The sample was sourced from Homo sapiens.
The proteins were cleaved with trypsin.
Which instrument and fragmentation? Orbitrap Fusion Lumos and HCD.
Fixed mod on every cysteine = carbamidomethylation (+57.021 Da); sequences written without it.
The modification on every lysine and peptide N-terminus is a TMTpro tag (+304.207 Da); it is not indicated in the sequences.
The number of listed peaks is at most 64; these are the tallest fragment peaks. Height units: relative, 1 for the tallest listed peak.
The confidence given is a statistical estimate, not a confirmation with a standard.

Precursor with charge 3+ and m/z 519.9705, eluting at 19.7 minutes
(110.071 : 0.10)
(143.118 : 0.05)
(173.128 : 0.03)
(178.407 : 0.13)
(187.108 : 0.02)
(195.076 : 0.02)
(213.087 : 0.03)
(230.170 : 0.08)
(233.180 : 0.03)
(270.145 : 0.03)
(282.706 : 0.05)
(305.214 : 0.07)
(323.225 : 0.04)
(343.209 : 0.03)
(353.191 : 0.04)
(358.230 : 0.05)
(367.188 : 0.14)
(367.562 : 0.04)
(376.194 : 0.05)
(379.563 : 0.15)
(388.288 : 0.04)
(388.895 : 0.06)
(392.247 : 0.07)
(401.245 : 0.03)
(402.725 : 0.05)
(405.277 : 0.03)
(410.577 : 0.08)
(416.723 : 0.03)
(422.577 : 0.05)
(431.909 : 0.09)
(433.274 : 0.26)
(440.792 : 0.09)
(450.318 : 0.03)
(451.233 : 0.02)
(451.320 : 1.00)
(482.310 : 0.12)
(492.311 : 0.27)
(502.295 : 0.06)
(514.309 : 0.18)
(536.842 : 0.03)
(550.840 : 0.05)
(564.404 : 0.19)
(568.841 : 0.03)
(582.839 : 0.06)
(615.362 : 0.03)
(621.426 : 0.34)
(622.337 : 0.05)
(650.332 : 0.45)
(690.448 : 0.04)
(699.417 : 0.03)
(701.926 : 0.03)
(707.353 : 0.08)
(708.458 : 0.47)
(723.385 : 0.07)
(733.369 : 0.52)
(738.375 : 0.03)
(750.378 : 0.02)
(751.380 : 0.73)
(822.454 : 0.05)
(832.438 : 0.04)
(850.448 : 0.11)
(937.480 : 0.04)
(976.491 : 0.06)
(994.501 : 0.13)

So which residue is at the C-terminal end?
The residue is lysine (K).

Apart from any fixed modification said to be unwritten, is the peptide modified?
No, there is none to report.

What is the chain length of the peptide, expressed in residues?
A total of 9 residues.

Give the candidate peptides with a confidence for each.
SEETVSGLK
Confidence: firm, 99%
Runners-up: n/a

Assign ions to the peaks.
187.108,internal-VS
282.706,y2++
305.214,whole tag
392.247,b1
451.320,y1
564.404,y2
621.426,y3
622.337,a3
650.332,b3
690.448,y4-H2O
708.458,y4
723.385,a4
733.369,b4-H2O
751.380,b4
822.454,a5
832.438,b5-H2O
850.448,b5
937.480,b6
976.491,b7-H2O
994.501,b7

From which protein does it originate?
Cleavage and polyadenylation specificity factor subunit 1 (CPSF1, Q10570), residues 1110 to 1118.

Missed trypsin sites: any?
Zero missed sites.